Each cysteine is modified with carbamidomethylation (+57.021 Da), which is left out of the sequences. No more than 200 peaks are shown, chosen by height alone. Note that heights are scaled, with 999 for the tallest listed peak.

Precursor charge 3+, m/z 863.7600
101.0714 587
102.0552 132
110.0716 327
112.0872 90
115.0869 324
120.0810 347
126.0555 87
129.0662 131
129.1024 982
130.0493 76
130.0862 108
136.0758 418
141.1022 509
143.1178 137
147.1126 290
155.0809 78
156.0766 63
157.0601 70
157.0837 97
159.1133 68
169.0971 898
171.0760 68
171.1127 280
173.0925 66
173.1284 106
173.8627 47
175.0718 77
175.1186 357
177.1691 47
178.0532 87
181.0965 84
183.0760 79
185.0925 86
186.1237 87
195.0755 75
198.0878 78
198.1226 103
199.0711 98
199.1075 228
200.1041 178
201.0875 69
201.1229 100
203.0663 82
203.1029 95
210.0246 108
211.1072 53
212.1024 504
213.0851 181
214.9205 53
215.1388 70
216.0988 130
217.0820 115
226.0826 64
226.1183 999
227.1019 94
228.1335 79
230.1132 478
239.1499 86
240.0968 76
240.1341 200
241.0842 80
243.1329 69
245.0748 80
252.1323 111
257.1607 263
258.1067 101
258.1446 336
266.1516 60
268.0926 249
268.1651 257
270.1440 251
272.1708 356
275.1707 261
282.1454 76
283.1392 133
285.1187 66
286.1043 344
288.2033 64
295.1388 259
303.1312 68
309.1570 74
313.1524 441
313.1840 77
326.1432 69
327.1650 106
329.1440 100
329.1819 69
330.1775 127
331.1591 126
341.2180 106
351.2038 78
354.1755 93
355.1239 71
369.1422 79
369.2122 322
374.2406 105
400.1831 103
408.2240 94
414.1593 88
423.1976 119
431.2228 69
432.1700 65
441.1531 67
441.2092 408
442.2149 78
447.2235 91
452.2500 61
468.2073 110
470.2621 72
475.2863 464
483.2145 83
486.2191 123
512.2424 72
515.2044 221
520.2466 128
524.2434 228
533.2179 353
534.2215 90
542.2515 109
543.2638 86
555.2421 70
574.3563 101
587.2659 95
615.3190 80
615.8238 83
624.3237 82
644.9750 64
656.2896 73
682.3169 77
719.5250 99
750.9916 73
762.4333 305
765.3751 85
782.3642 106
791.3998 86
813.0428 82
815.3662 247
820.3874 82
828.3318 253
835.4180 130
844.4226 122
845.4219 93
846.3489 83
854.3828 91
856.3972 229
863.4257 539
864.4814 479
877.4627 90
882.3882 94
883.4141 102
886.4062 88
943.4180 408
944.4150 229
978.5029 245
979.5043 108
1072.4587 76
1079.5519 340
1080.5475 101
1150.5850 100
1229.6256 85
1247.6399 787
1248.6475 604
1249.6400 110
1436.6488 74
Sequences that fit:
1. DSTQTPAVTPQSQPATTDSTVTVQK at M+1 (prob. 90%)
PTMs: none
Molecular formula: C107H178N30O44
Explained intensity: 41%
Taxon: Homo sapiens
Peak labels: 147.1126 y1; 275.1707 y2; 374.2406 y3; 475.2863 y4; 574.3563 y5; 762.4333 y7; 877.4627 y8; 978.5029 y9; 1079.5519 y10; 1150.5850 y11; 1247.6399 y12; 624.3237 y12^2; 844.4226 y16^2; 203.0663 b2; 432.1700 b4; 533.2179 b5; 129.1024 y1-H2O; 130.0862 y1-NH3; 257.1607 y2-H2O; 258.1446 y2-NH3; 1229.6256 y12-H2O; 615.3190 y12-H2O^2; 615.8238 y12-NH3^2; 835.4180 y16-H2O^2; 286.1043 b3-H2O; 414.1593 b4-H2O; 515.2044 b5-H2O; 782.3642 b8-H2O; 883.4141 b9-H2O; 175.0718 a2; 863.4257 prec^3; 252.1323 int(TPA-H2O); 268.1651 int(PAV); 270.1440 int(TPA); 295.1388 int(PQS-H2O); 309.1570 int(QTP-H2O); 313.1524 int(PQS); 327.1650 int(QTP); 329.1819 int(TVQ); 331.1591 int(TQT); 369.2122 int(TPAV); 441.2092 int(PQSQ); 486.2191 int(PATTD); 101.0714 Imm-Q; 442.2149 int(PQSQ)+i; 534.2215 b5+i; 979.5043 y9+i; 1080.5475 y10+i; 1248.6475 y12+i; 1249.6400 y12+2i

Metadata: The material is from Homo sapiens. Conditions of this sample: material: peripheral blood mononuclear cells; treatment: inflammatory stimulation plus dexamethasone; extract: cytoplasmic proteins. Cleaved with trypsin. The spectra were recorded with HCD fragmentation.